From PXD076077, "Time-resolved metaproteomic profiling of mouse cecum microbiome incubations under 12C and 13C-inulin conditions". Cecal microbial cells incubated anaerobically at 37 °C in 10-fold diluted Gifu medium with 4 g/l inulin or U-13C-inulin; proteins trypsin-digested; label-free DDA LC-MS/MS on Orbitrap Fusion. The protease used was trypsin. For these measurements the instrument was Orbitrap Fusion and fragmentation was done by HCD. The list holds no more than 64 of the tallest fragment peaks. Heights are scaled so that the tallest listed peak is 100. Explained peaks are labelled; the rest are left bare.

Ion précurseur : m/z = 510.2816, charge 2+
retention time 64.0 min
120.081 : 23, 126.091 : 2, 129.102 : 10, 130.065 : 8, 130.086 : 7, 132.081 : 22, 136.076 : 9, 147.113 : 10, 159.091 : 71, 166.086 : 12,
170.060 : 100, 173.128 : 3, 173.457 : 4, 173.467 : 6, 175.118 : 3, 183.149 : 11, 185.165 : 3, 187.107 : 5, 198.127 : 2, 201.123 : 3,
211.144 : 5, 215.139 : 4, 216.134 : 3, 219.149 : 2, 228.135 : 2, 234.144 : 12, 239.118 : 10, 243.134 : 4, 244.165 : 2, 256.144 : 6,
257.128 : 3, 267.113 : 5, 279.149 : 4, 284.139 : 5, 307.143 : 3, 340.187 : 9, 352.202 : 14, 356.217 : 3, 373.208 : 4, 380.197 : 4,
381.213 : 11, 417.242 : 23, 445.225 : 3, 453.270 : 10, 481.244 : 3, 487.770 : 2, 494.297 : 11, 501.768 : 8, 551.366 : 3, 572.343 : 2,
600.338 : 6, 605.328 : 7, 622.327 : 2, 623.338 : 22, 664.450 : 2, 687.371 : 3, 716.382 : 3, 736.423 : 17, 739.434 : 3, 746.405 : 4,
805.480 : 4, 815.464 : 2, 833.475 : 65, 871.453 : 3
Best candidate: unidentified